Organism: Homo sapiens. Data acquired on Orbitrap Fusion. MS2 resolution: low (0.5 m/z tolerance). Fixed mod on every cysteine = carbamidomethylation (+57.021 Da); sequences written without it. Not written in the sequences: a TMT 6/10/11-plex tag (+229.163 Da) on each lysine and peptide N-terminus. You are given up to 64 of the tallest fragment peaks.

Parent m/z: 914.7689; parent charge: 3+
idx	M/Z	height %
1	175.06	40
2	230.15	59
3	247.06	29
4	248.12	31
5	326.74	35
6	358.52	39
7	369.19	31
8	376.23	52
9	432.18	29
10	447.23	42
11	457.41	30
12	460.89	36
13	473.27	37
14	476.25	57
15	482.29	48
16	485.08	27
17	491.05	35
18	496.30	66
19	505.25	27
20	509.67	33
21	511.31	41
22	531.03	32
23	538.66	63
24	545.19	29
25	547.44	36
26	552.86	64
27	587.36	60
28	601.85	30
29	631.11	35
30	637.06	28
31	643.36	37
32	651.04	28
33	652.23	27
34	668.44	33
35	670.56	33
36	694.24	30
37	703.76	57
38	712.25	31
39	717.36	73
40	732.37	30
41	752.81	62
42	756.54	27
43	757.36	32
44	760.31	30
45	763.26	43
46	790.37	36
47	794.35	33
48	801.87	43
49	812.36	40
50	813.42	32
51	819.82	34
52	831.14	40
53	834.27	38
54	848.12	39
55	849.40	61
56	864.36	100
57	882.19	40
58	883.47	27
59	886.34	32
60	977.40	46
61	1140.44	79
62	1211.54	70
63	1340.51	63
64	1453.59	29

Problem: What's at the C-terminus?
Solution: Residue: arginine (R).

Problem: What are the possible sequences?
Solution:
1. GS[Phospho]RAS[Phospho]LGALSLEAYLTTGEAETR (confidence 0.99)

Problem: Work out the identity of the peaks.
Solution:
- y1+, 175.06
- b6-H3PO4++, 432.18
- b7-H3PO4++, 460.89
- y4+, 476.25
- b8-H3PO4++, 496.30
- b7++, 509.67
- b8++, 545.19
- b9-H3PO4++, 552.86
- b9++, 601.85
- y12++, 670.56
- b12-H3PO4++, 717.36
- b13-H3PO4++, 752.81
- y7+, 763.26
- b13++, 801.87
- b14-H3PO4++, 834.27
- y8+, 864.36
- parent-H3PO4+++, 882.19
- b14++, 883.47
- y9+, 977.40
- y10+, 1140.44
- y11+, 1211.54
- y12+, 1340.51
- y13+, 1453.59

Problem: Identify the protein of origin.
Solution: Acetyl-CoA carboxylase 2 (ACACB, O00763), residues 191 to 213.

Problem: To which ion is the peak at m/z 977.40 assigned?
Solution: m/z 977.40 is y9+: the last 9 residues (LTTGEAETR), charge 1+.

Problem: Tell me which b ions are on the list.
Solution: b7, b8, b9, b13 and b14.

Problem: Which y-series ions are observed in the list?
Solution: y1, y4, y7, y8, y9, y10, y11, y12 and y13.